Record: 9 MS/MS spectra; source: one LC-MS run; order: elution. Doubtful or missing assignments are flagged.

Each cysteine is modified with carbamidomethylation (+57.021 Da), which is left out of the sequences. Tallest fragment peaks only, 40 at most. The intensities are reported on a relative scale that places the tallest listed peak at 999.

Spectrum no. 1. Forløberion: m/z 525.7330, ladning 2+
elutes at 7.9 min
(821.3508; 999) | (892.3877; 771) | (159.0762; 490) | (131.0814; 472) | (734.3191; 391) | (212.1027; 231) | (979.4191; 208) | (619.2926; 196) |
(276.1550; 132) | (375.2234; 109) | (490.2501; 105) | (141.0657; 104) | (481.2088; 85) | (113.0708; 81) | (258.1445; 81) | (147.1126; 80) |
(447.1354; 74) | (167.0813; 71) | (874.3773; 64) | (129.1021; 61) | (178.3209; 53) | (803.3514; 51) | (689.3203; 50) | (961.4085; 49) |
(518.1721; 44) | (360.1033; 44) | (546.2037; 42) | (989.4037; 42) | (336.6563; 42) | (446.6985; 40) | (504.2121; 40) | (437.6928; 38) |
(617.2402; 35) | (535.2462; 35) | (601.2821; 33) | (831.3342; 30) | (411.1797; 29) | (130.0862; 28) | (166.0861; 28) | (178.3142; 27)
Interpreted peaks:
147.1126,y(1)
276.1550,y(2)
375.2234,y(3)
490.2501,y(4)
619.2926,y(5)
734.3191,y(6)
821.3508,y(7)
411.1797,y(7)++
892.3877,y(8)
446.6985,y(8)++
979.4191,y(9)
159.0762,b(2)
129.1021,y(1)-H2O
130.0862,y(1)-NH3
258.1445,y(2)-H2O
601.2821,y(5)-H2O
874.3773,y(8)-H2O
437.6928,y(8)-H2O++
961.4085,y(9)-H2O
481.2088,y(9)-H2O++
141.0657,b(2)-H2O
212.1027,b(3)-H2O
131.0814,a(2)
360.1033,internal DED
447.1354,internal SDED
Candidate peptides:
- ASASDEDVEK: confident
Calculated monoisotopic mass: 1049.4513 Da
Precursor neutral mass: 1049.451 Da
Order not shown by the fragments: none

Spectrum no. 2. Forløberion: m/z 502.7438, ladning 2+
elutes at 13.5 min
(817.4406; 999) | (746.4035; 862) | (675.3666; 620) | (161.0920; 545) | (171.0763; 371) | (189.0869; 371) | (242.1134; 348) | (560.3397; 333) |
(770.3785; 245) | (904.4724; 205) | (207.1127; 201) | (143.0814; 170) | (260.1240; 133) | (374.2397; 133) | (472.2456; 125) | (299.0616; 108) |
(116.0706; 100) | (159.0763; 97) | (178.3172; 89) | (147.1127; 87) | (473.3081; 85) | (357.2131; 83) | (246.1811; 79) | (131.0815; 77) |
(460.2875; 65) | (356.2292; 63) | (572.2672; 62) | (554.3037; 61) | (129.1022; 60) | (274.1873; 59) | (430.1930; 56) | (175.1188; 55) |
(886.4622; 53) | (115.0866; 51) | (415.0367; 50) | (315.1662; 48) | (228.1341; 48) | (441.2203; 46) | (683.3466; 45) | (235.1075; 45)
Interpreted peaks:
175.1188,y(1)
441.2203,y(3)
554.3037,y(4)
683.3466,y(5)
770.3785,y(6)
235.1075,b(2)
207.1127,a(2)
Candidate peptides:
- SFSELHER: probable
Calculated monoisotopic mass: 1003.4723 Da
Precursor neutral mass: 1003.473 Da
Order not shown by the fragments: S1-F2, H6-E7
Apparently also in the isolation window: TSAADSVQVK, 2+, precursor 503.26. Ions: y(1) 147.1127, b(2) 189.0869, y(2) 246.1811, b(3) 260.1240, y(3) 374.2397, y(4) 473.3081, y(5) 560.3397, y(6) 675.3666, y(7) 746.4035, y(8) 817.4406, y(9) 904.4724

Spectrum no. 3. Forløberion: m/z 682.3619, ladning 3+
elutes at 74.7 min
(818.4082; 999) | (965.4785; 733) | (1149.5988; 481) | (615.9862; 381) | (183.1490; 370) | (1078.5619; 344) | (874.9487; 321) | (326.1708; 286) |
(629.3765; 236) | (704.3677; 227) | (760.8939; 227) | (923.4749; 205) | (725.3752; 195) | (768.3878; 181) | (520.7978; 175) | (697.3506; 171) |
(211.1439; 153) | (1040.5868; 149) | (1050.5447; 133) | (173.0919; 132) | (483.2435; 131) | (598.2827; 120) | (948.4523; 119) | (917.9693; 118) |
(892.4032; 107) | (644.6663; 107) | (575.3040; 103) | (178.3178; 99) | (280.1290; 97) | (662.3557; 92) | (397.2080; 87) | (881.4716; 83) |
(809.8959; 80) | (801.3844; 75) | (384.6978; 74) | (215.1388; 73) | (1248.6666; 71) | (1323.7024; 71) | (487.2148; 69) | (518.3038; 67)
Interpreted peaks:
629.3765,y(5)
1040.5868,y(9)
520.7978,y(9)++
1323.7024,y(12)
662.3557,y(12)++
917.9693,y(17)++
644.6663,y(18)+++
211.1439,b(2)
183.1490,a(2)
Candidate peptides:
- LPPSEPTPADPDAKPFPLR: possible
Precursor neutral mass: 2044.064 Da

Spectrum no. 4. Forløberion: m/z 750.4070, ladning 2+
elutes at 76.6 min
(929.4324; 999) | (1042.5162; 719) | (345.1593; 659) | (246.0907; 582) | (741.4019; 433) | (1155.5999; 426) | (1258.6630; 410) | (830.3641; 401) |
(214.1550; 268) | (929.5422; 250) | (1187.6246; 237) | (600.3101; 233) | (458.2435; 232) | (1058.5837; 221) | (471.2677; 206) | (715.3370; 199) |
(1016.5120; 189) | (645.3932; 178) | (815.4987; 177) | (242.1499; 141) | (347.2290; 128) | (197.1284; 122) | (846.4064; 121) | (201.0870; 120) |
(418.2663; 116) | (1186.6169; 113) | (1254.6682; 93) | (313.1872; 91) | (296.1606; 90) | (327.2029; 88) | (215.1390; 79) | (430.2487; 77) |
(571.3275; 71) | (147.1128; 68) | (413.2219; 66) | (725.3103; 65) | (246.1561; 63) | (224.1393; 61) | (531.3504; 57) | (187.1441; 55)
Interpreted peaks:
147.1128,y(1)
347.2290,y(3)
418.2663,y(4)
531.3504,y(5)
645.3932,y(6)
815.4987,y(8)
929.5422,y(9)
1058.5837,y(10)
1187.6246,y(11)
1258.6630,y(12)
242.1499,b(2)
313.1872,b(3)
224.1393,b(2)-H2O
296.1606,b(3)-NH3
725.3103,b(7)-NH3
214.1550,a(2)
741.4019,parent-H2O++
Candidate peptides:
- QLAEENGINLASIK: confident
Calculated monoisotopic mass: 1498.7991 Da
Precursor neutral mass: 1498.799 Da
Order not shown by the fragments: Q1-L2, G7-I8, S12-I13
Apparently also in the isolation window: MNVLIVDDEPQAR, 2+, precursor 750.38. Ions: b(2) 246.0907, y(2) 246.1561, b(3) 345.1593, b(4) 458.2435, y(4) 471.2677, b(5) 571.3275, y(5) 600.3101, y(6) 715.3370, y(7) 830.3641, y(8) 929.4324, y(9) 1042.5162, y(10) 1155.5999, y(11) 1254.6682

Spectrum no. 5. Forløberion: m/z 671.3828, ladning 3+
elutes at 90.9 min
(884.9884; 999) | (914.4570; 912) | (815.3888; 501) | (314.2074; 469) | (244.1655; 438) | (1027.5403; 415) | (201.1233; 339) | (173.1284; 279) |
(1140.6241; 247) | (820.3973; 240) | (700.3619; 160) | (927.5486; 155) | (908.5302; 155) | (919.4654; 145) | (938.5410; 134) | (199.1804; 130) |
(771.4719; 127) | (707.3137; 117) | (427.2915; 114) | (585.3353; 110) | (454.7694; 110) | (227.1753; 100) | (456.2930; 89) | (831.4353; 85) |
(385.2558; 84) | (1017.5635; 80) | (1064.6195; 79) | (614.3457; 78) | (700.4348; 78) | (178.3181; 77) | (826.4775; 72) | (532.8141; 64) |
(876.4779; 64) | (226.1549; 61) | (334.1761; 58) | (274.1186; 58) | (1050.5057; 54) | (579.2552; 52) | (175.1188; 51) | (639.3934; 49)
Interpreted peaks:
244.1655,y(2)
826.4775,y(7)
639.3934,b(5)
938.5410,b(8)
884.9884,b(15)++
226.1549,y(2)-H2O
876.4779,b(15)-NH3++
Candidate peptides:
- RLLQQLADFTPLRTDPK: probable
Calculated monoisotopic mass: 2011.1215 Da
Precursor neutral mass: 2011.127 Da
Order not shown by the fragments: R1-Q5, L6-D8, F9-T10, P11-D15, P16-K17
Apparently also in the isolation window: SILIVDDEAPIR, 2+, precursor 670.88. Ions: y(1) 175.1188, b(2) 201.1233, b(3) 314.2074, y(3) 385.2558, b(4) 427.2915, y(4) 456.2930, y(5) 585.3353, y(6) 700.3619, y(7) 815.3888, y(8) 914.4570, y(9) 1027.5403, y(10) 1140.6241

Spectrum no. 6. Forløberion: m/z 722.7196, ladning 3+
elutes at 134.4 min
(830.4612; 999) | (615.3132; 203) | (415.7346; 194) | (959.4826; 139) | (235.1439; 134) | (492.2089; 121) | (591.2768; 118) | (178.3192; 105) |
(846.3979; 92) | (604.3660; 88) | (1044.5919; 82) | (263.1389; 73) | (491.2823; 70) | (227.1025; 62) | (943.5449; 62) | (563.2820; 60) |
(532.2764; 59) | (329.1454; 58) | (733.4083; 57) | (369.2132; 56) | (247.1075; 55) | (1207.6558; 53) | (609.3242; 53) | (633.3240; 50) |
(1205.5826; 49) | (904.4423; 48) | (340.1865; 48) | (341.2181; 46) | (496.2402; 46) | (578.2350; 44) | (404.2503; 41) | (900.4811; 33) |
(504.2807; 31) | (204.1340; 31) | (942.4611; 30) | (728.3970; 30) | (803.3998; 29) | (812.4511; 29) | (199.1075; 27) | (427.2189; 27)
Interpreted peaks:
204.1340,y(2)
404.2503,y(4)
491.2823,y(5)
604.3660,y(6)
733.4083,y(7)
830.4612,y(8)
415.7346,y(8)++
943.5449,y(9)
1044.5919,y(10)
1207.6558,y(11)
263.1389,b(2)
492.2089,b(4)
591.2768,b(5)
846.3979,b(8)
959.4826,b(9)
812.4511,y(8)-H2O
942.4611,b(9)-NH3
1205.5826,b(11)-H2O
235.1439,a(2)
563.2820,a(5)
199.1075,internal PT
227.1025,internal PE
329.1454,internal VND
340.1865,internal IPE
369.2132,internal PTGI
427.2189,internal PEIS
532.2764,internal PTGIY
633.3240,internal PTGIYT
Candidate peptides:
- YVNDVPTGIYTIPEISSIGK: confident
Calculated monoisotopic mass: 2165.1256 Da
Precursor neutral mass: 2165.137 Da
Order not shown by the fragments: Y1-V2, N3-D4, P6-G8, S17-I18, G19-K20

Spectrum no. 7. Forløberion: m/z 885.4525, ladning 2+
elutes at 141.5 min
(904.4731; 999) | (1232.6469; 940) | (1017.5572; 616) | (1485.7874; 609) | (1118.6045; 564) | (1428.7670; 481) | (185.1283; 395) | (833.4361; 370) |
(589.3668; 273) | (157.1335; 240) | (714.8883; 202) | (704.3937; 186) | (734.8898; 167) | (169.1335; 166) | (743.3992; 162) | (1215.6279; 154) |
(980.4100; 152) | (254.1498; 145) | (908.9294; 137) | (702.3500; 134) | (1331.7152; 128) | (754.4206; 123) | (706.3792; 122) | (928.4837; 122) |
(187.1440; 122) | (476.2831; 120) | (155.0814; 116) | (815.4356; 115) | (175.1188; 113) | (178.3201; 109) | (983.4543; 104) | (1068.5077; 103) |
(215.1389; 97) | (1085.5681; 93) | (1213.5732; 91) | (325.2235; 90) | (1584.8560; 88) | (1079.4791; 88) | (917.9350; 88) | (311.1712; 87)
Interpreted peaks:
1213.5732,y(10)
215.1389,b(2)
187.1440,a(2)
Candidate peptides:
- TLASLATDYLYTHTSL: possible
Precursor neutral mass: 1768.890 Da
Apparently also in the isolation window: ALVGPVNTLAEDLSTLR, 2+, precursor 884.99. Ions: y(1) 175.1188, b(2) 185.1283, y(4) 476.2831, y(5) 589.3668, y(6) 704.3937, y(7) 833.4361, y(8) 904.4731, y(9) 1017.5572, y(10) 1118.6045, y(11) 1232.6469, y(12) 1331.7152, y(13) 1428.7670, y(14) 1485.7874, y(15) 1584.8560

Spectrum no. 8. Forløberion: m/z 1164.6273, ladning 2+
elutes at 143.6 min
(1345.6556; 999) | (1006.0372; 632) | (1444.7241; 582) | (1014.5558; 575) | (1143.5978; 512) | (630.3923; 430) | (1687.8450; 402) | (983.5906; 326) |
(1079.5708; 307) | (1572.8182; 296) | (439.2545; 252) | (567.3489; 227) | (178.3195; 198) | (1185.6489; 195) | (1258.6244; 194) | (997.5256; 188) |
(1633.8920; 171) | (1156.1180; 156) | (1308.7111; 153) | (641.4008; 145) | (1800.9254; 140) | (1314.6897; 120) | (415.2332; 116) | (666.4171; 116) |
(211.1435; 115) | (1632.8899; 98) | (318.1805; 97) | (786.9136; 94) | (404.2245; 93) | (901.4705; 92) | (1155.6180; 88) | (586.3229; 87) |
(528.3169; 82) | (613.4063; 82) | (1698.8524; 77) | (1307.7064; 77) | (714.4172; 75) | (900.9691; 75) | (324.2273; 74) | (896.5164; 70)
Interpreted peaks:
404.2245,y(3)
630.3923,y(5)
1014.5558,y(9)
1143.5978,y(10)
1258.6244,y(11)
1345.6556,y(12)
1444.7241,y(13)
1572.8182,y(14)
786.9136,y(14)++
1687.8450,y(15)
1800.9254,y(16)
900.9691,y(16)++
1006.0372,y(18)++
1079.5708,y(19)++
318.1805,b(3)
415.2332,b(4)
528.3169,b(5)
641.4008,b(6)
983.5906,b(9)
1185.6489,b(11)
1314.6897,b(12)
1698.8524,b(16)
997.5256,y(9)-NH3
613.4063,a(6)
1155.6180,parent-H2O++
1156.1180,parent-NH3++
211.1435,internal PL
324.2273,internal PLL
439.2545,internal PLLD
567.3489,internal PLLDK
666.4171,internal PLLDKV
901.4705,y(16)++ 13C
Candidate peptides:
- GIFPLLDKVSDEPTADLLTQR: possible
- GLFPLLDKVSDEPTADLLTQR: possible
Precursor neutral mass: 2327.240 Da

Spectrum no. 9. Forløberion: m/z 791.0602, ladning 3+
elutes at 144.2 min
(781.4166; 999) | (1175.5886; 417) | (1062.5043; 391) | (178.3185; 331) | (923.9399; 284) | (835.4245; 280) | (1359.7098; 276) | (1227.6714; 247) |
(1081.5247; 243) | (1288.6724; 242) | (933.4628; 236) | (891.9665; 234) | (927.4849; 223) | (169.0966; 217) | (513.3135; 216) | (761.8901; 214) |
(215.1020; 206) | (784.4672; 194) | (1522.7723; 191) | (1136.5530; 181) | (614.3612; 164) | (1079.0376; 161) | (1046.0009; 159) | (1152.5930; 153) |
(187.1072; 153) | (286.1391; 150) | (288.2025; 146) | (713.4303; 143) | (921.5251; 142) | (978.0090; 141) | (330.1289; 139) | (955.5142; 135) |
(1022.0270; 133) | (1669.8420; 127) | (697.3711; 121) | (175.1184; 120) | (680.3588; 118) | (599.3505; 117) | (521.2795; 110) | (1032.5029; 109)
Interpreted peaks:
175.1184,y(1)
933.4628,y(8)
1062.5043,y(9)
1175.5886,y(10)
1288.6724,y(11)
1359.7098,y(12)
680.3588,y(12)++
1522.7723,y(13)
761.8901,y(13)++
1669.8420,y(14)
835.4245,y(14)++
891.9665,y(15)++
927.4849,y(16)++
978.0090,y(17)++
1079.0376,y(19)++
1136.5530,y(20)++
215.1020,b(2)
330.1289,b(3)
187.1072,a(2)
Candidate peptides:
- VDDSTALFYALLESDKVEEAR: confident
Calculated monoisotopic mass: 2370.1591 Da
Precursor neutral mass: 2370.159 Da
Order not shown by the fragments: S14-A20

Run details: Immunoprecipitation with anti-THP+EHP antibody; urea denaturation, TCEP reduction, chloroacetamide alkylation, PNGase F deglycosylation, trypsin/LysC or chymotrypsin digestion, C18 cleanup; Orbitrap Fusion Lumos (CID or EThcD) or Exploris 480 with FAIMS. Conditions of this sample: organism: Homo sapiens; method: Orbitrap Fusion Lumos, trypsin digest, EThcD. Enzymatic digestion was performed using trypsin. Which fragmentation method? HCD.